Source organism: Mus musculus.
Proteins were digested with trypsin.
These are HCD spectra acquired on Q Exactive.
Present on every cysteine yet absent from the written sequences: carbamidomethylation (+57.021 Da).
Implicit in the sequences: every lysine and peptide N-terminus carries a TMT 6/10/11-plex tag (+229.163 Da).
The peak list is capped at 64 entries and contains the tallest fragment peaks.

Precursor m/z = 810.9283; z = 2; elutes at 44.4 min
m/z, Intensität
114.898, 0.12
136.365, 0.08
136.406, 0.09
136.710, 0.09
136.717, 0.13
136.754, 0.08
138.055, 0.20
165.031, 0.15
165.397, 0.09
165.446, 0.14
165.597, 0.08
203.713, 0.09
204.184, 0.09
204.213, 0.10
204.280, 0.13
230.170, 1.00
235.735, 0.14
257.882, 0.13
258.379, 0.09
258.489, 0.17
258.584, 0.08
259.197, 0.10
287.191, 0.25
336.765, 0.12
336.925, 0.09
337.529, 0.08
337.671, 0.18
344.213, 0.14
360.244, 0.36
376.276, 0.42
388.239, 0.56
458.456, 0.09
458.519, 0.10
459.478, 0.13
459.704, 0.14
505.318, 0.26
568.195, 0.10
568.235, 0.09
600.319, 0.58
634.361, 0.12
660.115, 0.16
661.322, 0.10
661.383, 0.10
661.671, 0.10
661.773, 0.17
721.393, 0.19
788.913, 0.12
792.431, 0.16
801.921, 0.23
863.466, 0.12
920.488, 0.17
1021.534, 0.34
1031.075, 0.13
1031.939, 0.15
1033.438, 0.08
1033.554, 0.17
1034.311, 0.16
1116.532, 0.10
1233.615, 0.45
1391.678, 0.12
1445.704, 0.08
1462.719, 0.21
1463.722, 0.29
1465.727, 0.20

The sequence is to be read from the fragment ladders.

With a charge of 2+, the precursor at m/z 810.9283 amounts to 1619.842 Da as a neutral molecule.

y series read C-terminus first; origin at water plus a proton (19.018):
y1 376.276: +357.258 = K(+229.16)
y2 505.318: +129.042 = E
y3 634.361: +129.043 = E
y4 721.393: +87.032 = S
y5 792.431: +71.038 = A
y6 863.466: +71.035 = A
y7 920.488: +57.022 = G
y8 1021.534: +101.046 = T
y10 1233.615: +212.081 = a gap that may be D + P (this step gives no order)
Spacing between the final y ion and MH+: 387.23 = a gap that may be A + S, or G + T, after taking off the terminal +229.16 (this step gives no order)

b ions read from the N-terminal end; the starting point is a proton (1.007):
b1 287.191: +286.184 = G with the terminal +229.16
b2 388.239: +101.048 = T
b4 600.319: +212.080 = a gap that may be D + P (this step gives no order)
b ion 1116.532: +516.213 = an unassigned stretch
Subtracting water and the last b ion from MH+: 486.31 = a gap that may be E + K(+229.16) (this step gives no order)

These steps get as far as GT<212.080>TGAASEEK, leaving the gaps open.

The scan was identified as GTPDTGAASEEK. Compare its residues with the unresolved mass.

Gap 212.080 -> PD (212.080)
Total: 1619.841 Da calculated, 1619.842 Da from the precursor.

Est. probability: 0.99
Explained peaks:
| m/z | ion |
|---|---|
| 230.170 | whole tag |
| 259.197 | a1 |
| 287.191 | b1 |
| 360.244 | a2 |
| 376.276 | y1 |
| 388.239 | b2 |
| 505.318 | y2 |
| 600.319 | b4 |
| 634.361 | y3 |
| 721.393 | y4 |
| 792.431 | y5 |
| 801.921 | precursor-H2O^2+ |
| 863.466 | y6 |
| 920.488 | y7 |
| 1021.534 | y8 |
| 1116.532 | b10 |
| 1233.615 | y10 |